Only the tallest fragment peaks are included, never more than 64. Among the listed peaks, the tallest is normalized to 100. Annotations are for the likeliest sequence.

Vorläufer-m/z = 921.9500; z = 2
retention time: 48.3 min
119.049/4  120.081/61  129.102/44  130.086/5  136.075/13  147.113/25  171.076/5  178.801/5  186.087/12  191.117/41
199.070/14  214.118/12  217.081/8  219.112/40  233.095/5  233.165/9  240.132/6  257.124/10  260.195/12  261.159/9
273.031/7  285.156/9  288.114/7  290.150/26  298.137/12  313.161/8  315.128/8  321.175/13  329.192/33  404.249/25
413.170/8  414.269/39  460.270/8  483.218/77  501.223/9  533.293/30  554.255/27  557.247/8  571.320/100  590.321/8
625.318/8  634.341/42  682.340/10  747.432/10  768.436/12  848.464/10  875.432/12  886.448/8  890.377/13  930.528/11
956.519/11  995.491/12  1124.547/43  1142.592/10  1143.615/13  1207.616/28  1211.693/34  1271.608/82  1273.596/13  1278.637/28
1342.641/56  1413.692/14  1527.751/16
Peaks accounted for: Imm-F 120.081, internal NA 186.087, internal AF-CO 191.117, b(2)-H2O 199.070, internal VN 214.118, b(2) 217.081, internal AF 219.112, internal NAA 257.124, y(2) 260.195, internal VNA 285.156, internal AAF 290.150, b(3)-H2O 298.137, y(4) 404.249, b(4)-NH3 413.170, b(5)-H2O 483.218, b(5) 501.223, y(5) 533.293, b(6)-H2O 554.255, y(6) 634.341, y(7) 747.432, y(8) 848.464, y(9) 995.491, y(10) 1124.547, y(11)-CH4SO 1207.616, y(11) 1271.608, y(12) 1342.641, y(13) 1413.692, y(14) 1527.751
Best hit: ESVNAAFEM[+15.9949]TLTEGSKL, fairly high, 90%
Molecular formula: C78H127N19O30S
Error: +7.5 ppm
Explained intensity: 57%
Measured neutral mass: 1841.885 Da

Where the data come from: The sample material stems from Homo sapiens. Acquired with HCD fragmentation.